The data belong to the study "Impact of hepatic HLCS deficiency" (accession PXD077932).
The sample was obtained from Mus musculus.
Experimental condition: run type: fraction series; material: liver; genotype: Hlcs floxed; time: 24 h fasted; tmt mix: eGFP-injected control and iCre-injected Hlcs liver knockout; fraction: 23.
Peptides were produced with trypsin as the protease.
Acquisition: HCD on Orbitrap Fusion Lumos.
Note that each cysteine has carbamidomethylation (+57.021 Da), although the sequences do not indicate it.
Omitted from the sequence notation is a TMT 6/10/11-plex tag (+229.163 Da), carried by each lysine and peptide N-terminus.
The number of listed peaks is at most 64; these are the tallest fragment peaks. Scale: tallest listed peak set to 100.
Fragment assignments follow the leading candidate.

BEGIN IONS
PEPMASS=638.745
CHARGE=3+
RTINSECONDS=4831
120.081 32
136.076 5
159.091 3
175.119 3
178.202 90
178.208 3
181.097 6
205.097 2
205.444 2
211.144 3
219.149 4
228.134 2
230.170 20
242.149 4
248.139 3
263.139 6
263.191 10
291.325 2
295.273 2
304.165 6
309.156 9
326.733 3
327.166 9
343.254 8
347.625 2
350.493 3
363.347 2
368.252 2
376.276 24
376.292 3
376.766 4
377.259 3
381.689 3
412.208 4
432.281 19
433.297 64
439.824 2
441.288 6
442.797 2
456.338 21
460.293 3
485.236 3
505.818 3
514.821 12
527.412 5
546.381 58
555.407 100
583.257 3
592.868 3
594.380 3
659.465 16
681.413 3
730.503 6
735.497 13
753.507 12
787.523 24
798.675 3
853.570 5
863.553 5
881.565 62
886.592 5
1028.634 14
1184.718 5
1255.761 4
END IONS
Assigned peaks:
m/z 376.28: y1 +K
m/z 433.30: y2 +G
m/z 546.38: y3 +I
m/z 659.47: y4 +I
m/z 730.50: y5 +A
m/z 787.52: y6 +G
m/z 886.59: y7 +V
m/z 343.25: b1 +I
m/z 456.34: b2 +L
m/z 555.41: b3 +V
m/z 753.51: b5 +PT
m/z 881.57: b6 +Q
m/z 1028.63: b7 +F
m/z 1184.72: b9 +VG
m/z 1255.76: b10 +A
m/z 735.50: b5-H2O
m/z 863.55: b6-H2O
m/z 527.41: a3
m/z 853.57: a6
m/z 228.13: internal VGA
m/z 242.15: internal GAI
m/z 304.17: internal FVG
m/z 309.16: internal PTQ-H2O
m/z 327.17: internal PTQ
m/z 120.08: imm F
m/z 230.17: whole tag
Ranking: {"ILVPTQFVGAIIGK": "50%", "LLVPTQFVGAIIGK": "50%"}
The I/L forms fit the peaks equally well.